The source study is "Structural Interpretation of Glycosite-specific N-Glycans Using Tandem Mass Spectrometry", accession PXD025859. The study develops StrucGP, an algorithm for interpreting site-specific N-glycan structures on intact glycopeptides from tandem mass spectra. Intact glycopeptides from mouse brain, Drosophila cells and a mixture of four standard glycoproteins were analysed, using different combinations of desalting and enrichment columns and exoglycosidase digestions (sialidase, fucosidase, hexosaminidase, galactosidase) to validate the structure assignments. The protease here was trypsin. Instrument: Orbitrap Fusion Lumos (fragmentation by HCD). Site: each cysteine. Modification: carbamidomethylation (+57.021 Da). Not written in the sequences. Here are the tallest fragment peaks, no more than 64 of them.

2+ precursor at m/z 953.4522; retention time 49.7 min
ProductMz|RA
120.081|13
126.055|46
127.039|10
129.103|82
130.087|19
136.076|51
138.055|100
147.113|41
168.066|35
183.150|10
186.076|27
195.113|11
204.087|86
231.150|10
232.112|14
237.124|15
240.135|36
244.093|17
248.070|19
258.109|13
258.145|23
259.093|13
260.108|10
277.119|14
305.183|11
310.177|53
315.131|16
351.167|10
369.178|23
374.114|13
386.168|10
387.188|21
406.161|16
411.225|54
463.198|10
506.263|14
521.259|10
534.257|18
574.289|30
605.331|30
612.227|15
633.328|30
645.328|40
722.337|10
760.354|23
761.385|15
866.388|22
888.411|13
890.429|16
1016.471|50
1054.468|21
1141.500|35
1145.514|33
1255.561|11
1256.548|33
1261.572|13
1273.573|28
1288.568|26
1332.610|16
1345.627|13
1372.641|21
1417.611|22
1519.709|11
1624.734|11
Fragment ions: 147.11: y1 +K; 310.18: y2 +Y; 411.23: y3 +T; 574.29: y4 +Y; 645.33: y5 +A; 760.35: y6 +D; 888.41: y7 +Q; 1016.47: y9 +GA; 1145.51: y10 +E; 1273.57: y11 +Q; 1372.64: y12 +V; 1519.71: y13 +F; 258.15: b2 +KE; 387.19: b3 +E; 534.26: b4 +F; 633.33: b5 +V; 761.39: b6 +Q; 890.43: b7 +E; 1261.57: b11; 1332.61: b12 +A; 129.10: y1-H2O; 130.09: y1-NH3; 1255.56: y11-H2O; 1256.55: y11-NH3; 240.14: b2-H2O; 369.18: b3-H2O; 506.26: a4; 605.33: a5; 244.09: QD internal; 258.11: QE internal; 259.09: EE internal; 277.12: EF internal; 315.13: QEG internal; 386.17: QEGA internal; 406.16: EEF internal; 120.08: imm. F; 136.08: imm. Y
Putative peptide: KEEFVQEGAQDAYTYK, 99%
Modifications: none; Monoisotopic mass: 1904.8792 Da; Error: +5.6 ppm; Intensity explained: 61%; Bond coverage: 13 of 15; Source protein: Vesicular glutamate transporter 2 (Slc17a6, Q8BLE7); Protein positions: 561-576; Protein's organism: Mus musculus; Measured neutral mass: 1904.890 Da; Order taken from the database: K1-E2, G8-A9
Further peaks fit a co-eluting peptide: SCSGVEFSTSGSSNTDTGK (2+, m/z 954.40): 248.07: b2; 305.18: y3; 521.26: y5; 722.34: y7; 866.39: y9; 1054.47: y11; 1141.50: y12; 1288.57: y13; 1417.61: y14